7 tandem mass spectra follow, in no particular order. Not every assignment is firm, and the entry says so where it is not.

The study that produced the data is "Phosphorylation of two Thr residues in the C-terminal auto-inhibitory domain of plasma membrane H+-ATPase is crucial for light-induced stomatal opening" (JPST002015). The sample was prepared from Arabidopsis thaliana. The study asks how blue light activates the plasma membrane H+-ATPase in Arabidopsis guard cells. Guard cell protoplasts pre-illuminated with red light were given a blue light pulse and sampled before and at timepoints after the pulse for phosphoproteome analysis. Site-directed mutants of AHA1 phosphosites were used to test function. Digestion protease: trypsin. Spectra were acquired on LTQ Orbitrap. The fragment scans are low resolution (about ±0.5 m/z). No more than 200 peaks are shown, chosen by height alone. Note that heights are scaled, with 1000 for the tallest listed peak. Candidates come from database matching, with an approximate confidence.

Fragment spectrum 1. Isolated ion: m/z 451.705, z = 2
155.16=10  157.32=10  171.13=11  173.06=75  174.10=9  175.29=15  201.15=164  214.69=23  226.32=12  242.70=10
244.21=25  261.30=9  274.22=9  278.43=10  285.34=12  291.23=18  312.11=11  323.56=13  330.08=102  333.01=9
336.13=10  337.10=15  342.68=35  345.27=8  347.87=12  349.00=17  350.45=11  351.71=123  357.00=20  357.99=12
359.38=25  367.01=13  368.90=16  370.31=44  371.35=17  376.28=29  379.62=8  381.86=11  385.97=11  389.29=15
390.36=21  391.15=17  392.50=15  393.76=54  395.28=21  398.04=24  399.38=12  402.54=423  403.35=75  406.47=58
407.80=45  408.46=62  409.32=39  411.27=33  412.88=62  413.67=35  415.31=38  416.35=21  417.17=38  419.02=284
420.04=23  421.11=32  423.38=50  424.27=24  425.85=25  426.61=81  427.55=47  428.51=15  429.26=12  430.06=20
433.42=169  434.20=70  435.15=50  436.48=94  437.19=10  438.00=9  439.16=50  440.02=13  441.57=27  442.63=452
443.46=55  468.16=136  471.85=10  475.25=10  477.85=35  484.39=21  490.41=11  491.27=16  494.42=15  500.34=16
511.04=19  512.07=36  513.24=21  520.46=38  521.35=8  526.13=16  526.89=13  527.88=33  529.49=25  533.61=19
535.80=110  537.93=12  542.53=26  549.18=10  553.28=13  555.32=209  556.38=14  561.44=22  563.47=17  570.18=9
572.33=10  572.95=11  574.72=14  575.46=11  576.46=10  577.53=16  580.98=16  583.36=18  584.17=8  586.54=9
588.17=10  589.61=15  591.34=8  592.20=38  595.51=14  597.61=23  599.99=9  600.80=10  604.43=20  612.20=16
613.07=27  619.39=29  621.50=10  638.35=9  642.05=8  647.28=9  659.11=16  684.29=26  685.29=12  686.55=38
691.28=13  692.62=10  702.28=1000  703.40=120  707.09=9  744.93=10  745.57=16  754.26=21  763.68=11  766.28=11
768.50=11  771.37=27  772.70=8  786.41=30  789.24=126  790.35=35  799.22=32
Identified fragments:
244.21 → y2
411.27 → y3
468.16 → y4
555.32 → y5
702.28 → y6
351.71 → y6++
789.24 → y7
201.15 → b2
684.29 → y6-H2O
771.37 → y7-H2O
330.08 → b3-H2O
417.17 → b4-H2O
173.06 → a2
402.54 → precursor-H3PO4++
442.63 → precursor-H2O++
556.38 → y5 isotope
685.29 → y6-H2O isotope
703.40 → y6 isotope
790.35 → y7 isotope
Suggested sequence: LSFSGS[Phospho]PK
Assignment confidence: 0.98
Modified residues: phosphorylation on S6; Theoretical neutral mass: 901.3946 Da; Intensity explained: 47%; Backbone bonds with an ion: 6 of 7; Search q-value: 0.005; Neutral mass: 901.395 Da; Order taken from the database: P7-K8

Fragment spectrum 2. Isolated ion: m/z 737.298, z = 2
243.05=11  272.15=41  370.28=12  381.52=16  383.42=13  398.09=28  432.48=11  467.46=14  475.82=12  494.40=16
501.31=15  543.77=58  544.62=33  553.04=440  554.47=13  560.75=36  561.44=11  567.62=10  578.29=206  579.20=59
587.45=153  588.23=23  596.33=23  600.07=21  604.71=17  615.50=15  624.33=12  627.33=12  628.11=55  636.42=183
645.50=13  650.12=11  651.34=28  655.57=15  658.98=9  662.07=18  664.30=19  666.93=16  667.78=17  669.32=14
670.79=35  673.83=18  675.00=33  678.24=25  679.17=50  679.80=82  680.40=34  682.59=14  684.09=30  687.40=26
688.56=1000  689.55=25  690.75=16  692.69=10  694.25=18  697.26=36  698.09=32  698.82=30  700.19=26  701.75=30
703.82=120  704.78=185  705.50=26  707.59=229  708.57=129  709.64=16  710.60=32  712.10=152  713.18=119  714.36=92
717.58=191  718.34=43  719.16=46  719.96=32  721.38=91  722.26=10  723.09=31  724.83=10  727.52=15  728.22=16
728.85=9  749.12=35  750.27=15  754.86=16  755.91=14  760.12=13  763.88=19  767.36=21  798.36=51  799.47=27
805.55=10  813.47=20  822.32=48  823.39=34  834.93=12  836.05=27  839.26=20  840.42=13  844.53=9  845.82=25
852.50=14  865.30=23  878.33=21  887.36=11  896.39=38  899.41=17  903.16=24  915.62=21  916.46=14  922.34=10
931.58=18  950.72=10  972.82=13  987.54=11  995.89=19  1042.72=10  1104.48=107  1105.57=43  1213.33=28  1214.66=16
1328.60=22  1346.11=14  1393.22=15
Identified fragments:
578.29 → y5
707.59 → y6
822.32 → y7
1104.48 → y10
553.04 → y10++
636.42 → y11++
767.36 → b7
896.39 → b8
1213.33 → b11
587.45 → y11-H3PO4++
272.15 → b3-H3PO4
749.12 → b7-H2O
798.36 → b8-H3PO4
878.33 → b8-H2O
688.56 → precursor-H3PO4++
579.20 → y5 isotope
708.57 → y6 isotope
799.47 → b8-H3PO4 isotope
1105.57 → y10 isotope
Suggested sequence: SDS[Phospho]PGKDEPGYNK
Assignment confidence: 0.98
Modified residues: phosphorylation on S3; Theoretical neutral mass: 1472.5821 Da; Intensity explained: 49%; Backbone bonds with an ion: 6 of 12; Neutral mass: 1472.581 Da; Order taken from the database: S1-D2, P4-K6, P9-Y11, N12-K13

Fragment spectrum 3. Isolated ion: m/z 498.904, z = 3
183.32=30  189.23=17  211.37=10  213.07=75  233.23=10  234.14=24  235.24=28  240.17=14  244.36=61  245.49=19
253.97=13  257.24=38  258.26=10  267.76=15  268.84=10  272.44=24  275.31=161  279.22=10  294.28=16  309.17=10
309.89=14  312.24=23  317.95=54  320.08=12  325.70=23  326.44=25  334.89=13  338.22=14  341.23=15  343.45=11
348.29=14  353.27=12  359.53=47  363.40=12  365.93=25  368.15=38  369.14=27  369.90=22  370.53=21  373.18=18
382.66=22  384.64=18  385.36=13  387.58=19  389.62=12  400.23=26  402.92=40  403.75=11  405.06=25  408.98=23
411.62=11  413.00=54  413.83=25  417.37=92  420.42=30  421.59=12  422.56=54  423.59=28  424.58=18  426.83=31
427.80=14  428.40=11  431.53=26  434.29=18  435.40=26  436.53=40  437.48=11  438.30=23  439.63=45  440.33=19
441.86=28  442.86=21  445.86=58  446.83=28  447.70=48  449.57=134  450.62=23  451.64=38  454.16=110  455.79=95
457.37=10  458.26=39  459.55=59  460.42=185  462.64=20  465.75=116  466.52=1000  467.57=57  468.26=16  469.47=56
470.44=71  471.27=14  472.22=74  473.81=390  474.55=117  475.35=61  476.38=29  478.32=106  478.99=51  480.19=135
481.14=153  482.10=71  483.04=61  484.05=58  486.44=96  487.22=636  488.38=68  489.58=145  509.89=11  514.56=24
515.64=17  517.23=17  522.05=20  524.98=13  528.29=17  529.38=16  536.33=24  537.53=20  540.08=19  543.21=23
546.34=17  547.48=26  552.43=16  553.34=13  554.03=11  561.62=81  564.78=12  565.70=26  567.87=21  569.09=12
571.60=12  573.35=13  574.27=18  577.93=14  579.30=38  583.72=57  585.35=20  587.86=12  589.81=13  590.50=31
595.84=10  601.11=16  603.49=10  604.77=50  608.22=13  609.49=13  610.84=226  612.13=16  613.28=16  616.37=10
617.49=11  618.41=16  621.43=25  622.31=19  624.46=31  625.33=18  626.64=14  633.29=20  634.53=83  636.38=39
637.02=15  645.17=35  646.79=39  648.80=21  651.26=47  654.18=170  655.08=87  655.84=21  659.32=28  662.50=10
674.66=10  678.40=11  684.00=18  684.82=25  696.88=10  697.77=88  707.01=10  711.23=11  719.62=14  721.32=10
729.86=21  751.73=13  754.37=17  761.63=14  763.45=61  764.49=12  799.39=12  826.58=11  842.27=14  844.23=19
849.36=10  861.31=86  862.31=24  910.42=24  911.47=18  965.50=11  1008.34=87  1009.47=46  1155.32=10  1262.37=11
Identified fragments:
275.31 → y2
487.22 → y4
634.53 → y5
458.26 → y8++
654.18 → y11++
697.77 → y12++
413.00 → b4
651.26 → b6
861.31 → b8
1008.34 → b9
325.70 → b7-H3PO4++
910.42 → b9-H3PO4
455.79 → b9-H3PO4++
561.62 → b11-H3PO4++ or y10-H3PO4++
466.52 → precursor-H3PO4+++
488.38 → y4 isotope
862.31 → b8 isotope
911.47 → b9-H3PO4 isotope
1009.47 → b9 isotope
Suggested sequence: TSSHS[Phospho]APLFPDKK
Assignment confidence: 0.50
Close rivals: TSS[Phospho]HSAPLFPDKK (0.45)
Too few site-determining ions to place the modification firmly.
Neutral mass: 1493.690 Da

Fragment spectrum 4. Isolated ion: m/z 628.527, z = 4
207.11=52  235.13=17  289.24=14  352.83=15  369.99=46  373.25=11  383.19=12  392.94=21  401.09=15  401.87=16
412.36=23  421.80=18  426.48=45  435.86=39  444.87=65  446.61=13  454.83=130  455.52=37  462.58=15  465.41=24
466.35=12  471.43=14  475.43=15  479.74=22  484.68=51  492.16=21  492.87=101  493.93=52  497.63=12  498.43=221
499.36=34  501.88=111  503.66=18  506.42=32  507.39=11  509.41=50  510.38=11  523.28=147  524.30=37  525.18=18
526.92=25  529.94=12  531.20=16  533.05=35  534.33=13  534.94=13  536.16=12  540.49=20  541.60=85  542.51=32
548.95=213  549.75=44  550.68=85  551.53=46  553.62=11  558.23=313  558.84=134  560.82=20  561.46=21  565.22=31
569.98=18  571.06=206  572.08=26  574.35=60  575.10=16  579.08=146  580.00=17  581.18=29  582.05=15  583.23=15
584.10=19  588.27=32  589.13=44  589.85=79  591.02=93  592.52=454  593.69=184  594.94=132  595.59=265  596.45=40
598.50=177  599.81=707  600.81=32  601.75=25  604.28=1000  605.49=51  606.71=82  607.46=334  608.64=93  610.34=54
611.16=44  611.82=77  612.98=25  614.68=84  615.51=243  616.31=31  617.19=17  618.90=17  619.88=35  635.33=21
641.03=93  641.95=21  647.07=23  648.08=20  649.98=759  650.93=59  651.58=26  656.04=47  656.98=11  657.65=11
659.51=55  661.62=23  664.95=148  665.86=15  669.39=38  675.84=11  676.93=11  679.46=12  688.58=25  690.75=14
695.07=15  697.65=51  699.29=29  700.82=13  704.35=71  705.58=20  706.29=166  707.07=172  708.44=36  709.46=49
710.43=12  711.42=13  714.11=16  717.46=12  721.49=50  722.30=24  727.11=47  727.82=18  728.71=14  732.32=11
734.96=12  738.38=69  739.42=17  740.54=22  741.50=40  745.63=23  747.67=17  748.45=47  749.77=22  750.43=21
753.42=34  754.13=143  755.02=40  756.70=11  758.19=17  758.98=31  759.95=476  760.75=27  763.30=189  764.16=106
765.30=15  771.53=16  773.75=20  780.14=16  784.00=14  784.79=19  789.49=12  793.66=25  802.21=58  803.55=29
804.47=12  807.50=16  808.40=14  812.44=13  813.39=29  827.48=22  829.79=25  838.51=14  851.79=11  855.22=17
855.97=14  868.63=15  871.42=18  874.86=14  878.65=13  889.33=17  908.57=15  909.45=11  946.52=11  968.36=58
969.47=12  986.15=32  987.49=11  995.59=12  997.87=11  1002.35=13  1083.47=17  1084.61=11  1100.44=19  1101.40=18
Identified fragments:
523.28 → y4
738.38 → y6
454.83 → y8++
498.43 → y9++
548.95 → y10++
592.52 → y11++
649.98 → y12++
706.29 → y13++
763.30 → y14++
759.95 → y20+++
635.33 → b5
550.68 → b9++
607.46 → b10++
664.95 → b11++
641.03 → y12-H2O++
704.35 → b6-H3PO4
501.88 → b9-H3PO4++
558.23 → b10-H3PO4++
659.51 → b12-H3PO4++
753.42 → b14-H3PO4++
604.28 → precursor-H3PO4++++
524.30 → y4 isotope
739.42 → y6 isotope
Suggested sequence: SFDRES[Phospho]PSNLDSTSGISQPHNR
Assignment confidence: 0.80
Close rivals: S[Phospho]FDRESPSNLDSTSGISQPHNR (0.10); SFDRESPS[Phospho]NLDSTSGISQPHNR (0.10)
Too few site-determining ions to place the modification firmly.
Neutral mass: 2510.079 Da

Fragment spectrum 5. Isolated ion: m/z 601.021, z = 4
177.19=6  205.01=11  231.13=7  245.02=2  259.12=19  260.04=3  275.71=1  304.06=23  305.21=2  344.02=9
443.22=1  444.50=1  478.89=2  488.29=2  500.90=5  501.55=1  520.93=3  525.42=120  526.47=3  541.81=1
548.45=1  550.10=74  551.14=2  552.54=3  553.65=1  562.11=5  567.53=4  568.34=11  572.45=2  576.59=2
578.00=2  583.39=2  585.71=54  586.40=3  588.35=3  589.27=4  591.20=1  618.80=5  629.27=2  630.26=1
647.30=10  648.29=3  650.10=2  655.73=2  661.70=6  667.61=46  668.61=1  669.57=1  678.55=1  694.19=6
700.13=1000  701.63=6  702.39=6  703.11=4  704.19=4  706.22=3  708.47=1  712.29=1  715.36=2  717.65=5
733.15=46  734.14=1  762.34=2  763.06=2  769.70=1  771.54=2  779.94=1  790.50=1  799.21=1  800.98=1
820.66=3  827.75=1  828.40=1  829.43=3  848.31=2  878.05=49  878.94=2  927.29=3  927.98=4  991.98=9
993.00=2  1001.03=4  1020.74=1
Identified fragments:
878.05 → y15++
585.71 → y15+++
700.13 → y18+++
733.15 → y19+++
304.06 → b3
Suggested sequence: GFVPFVPGS[Phospho]PTERSSHDLS[Phospho]KP
Assignment confidence: 0.20
Close rivals: GFVPFVPGS[Phospho]PTERSS[Phospho]HDLSKP (0.20); GFVPFVPGS[Phospho]PTERS[Phospho]SHDLSKP (0.20); GFVPFVPGS[Phospho]PT[Phospho]ERSSHDLSKP (0.05); something else (0.35)
Too few site-determining ions to place the modification firmly.
Neutral mass: 2400.055 Da

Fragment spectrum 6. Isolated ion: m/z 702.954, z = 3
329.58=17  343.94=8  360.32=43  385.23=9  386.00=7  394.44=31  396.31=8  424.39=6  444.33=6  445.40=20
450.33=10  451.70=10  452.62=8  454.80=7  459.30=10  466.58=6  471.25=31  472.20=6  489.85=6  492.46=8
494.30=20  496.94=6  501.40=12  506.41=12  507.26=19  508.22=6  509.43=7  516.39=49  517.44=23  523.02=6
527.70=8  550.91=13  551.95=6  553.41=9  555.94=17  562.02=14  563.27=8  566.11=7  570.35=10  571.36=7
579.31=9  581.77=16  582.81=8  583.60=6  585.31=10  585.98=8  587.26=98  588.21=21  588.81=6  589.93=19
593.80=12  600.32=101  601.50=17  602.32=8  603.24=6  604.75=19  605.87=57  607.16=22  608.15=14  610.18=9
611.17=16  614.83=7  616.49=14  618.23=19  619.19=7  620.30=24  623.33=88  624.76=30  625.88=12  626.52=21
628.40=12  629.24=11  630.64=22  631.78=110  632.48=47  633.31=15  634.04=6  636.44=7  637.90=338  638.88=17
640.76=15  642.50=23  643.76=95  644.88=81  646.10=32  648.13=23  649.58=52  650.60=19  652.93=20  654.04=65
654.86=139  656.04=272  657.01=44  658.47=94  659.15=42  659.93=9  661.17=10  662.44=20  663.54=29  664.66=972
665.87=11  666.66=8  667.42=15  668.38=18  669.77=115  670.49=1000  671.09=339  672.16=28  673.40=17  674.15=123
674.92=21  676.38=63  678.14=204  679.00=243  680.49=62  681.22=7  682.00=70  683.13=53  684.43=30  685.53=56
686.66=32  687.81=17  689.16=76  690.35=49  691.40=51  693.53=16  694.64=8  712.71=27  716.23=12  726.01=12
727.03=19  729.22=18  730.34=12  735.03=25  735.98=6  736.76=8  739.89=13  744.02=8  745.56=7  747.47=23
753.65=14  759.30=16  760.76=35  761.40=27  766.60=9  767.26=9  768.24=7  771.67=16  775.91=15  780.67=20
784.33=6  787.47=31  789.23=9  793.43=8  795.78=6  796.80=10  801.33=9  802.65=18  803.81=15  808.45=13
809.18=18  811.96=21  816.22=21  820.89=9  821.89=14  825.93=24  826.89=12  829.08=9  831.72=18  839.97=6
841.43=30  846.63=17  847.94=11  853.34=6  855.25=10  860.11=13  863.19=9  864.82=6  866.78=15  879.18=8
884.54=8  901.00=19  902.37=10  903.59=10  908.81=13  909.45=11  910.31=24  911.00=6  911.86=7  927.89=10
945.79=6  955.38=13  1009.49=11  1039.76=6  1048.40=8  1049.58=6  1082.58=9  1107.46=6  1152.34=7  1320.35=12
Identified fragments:
360.32 → y3
587.26 → y6
658.47 → y7
787.47 → y8
674.15 → y18+++
471.25 → b5-H3PO4
676.38 → b12-H3PO4++
747.47 → b14-H3PO4++
670.49 → precursor-H3PO4+++
472.20 → b5-H3PO4 isotope
588.21 → y6 isotope
Suggested sequence: SGRTS[Phospho]EPNS[Phospho]EDEAAGVGKR
Assignment confidence: 0.40
Close rivals: S[Phospho]GRTSEPNS[Phospho]EDEAAGVGKR (0.35); SGRT[Phospho]SEPNS[Phospho]EDEAAGVGKR (0.15)
Too few site-determining ions to place the modification firmly.
Neutral mass: 2105.840 Da

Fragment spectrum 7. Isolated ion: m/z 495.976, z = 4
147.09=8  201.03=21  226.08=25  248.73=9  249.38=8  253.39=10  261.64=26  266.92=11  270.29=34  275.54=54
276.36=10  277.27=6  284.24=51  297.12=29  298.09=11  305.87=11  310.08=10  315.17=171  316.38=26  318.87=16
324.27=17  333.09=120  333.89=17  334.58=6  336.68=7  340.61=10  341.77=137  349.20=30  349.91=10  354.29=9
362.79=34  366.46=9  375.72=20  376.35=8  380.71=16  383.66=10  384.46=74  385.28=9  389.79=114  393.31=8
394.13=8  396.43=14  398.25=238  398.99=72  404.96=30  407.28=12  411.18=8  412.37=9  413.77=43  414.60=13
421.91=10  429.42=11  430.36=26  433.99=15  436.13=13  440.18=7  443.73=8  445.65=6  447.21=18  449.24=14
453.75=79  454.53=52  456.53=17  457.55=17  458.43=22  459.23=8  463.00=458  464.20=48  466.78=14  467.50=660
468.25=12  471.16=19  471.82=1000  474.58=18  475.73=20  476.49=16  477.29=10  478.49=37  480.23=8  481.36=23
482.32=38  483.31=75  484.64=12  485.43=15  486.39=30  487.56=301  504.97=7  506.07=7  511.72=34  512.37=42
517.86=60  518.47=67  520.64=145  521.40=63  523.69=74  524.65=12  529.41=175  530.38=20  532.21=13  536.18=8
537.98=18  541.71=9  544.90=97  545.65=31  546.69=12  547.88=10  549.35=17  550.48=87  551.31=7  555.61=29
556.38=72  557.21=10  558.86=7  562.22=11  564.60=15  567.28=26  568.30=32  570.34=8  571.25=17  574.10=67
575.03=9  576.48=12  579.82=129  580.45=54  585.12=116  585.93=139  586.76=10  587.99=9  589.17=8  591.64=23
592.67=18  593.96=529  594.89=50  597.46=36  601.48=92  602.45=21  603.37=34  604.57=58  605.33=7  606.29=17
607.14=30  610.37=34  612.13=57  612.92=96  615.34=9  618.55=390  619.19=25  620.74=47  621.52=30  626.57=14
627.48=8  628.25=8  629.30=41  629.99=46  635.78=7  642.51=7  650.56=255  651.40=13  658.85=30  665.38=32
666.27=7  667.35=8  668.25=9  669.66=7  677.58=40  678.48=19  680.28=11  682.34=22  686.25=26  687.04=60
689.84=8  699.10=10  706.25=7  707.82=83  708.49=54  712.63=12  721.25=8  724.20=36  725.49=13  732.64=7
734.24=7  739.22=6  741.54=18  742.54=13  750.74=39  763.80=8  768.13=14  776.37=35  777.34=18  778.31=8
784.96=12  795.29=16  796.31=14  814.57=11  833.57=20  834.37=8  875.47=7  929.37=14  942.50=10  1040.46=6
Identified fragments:
482.32 → y4
610.37 → y5
724.20 → y6
463.00 → y8++
650.56 → y11++
707.82 → y12++
776.37 → y13++
618.55 → y15+++
567.28 → b4
682.34 → b5
341.77 → b5++
529.41 → b8++
512.37 → y5-H3PO4
544.90 → y10-H3PO4++
601.48 → y11-H3PO4++
579.82 → b15-H3PO4+++
315.17 → y3 or b2
398.25 → b6++ or y7++
593.96 → y10++ or b9++
471.82 → precursor-H3PO4++++
Suggested sequence: KWDHDLFDEANKS[Phospho]PAK
Assignment confidence: 0.99
Modified residues: phosphorylation on S13; Theoretical neutral mass: 1979.8779 Da; Intensity explained: 42%; Backbone bonds with an ion: 8 of 15; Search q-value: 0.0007; Neutral mass: 1979.875 Da; Order taken from the database: W2-D3, L6-D8, E9-A10, S13-K16